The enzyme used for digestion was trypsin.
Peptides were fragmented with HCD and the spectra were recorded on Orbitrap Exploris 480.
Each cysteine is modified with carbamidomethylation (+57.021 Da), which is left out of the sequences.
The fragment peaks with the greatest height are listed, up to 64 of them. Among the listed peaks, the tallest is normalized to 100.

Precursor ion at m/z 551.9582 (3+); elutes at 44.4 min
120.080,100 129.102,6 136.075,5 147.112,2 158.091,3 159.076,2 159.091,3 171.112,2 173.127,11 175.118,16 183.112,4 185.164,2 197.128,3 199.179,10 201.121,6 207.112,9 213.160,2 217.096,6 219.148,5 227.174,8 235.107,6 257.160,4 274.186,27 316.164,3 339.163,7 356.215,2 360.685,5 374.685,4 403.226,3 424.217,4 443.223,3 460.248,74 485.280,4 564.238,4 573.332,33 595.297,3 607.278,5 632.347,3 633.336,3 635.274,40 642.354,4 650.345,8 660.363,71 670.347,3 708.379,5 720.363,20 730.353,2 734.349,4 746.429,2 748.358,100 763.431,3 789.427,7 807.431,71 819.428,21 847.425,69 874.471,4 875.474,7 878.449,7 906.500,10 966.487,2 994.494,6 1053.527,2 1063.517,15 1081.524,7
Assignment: ERDYALVFSLGEVR [0.99]
Modifications: none | Error: +0.3 ppm | Intensity explained: 86% | Neutral mass: 1652.853 Da | Order not fixed by the main ion series: E1-Y4
Fragment ions: 120.080 imm. F; 136.075 imm. Y; 158.091 y1-NH3; 171.112 int LG; 173.127 int SL-CO; 175.118 y1; 183.112 int SL-H2O; 185.164 int LV-CO; 201.121 int SL; 207.112 int YA-CO; 213.160 int LV; 235.107 int YA; 257.160 y2-NH3; 274.186 y2; 374.685 b6^2; 403.226 y3; 424.217 b7^2; 443.223 y4-NH3; 460.248 y4; 564.238 b4; 573.332 y5; 607.278 a5; 635.274 b5; 642.354 y6-H2O; 660.363 y6; 720.363 a6; 730.353 b6-H2O; 748.358 b6; 789.427 y7-H2O; 807.431 y7; 819.428 a7; 847.425 b7; 906.500 y8; 994.494 b8; 1053.527 a9; 1063.517 b9-H2O; 1081.524 b9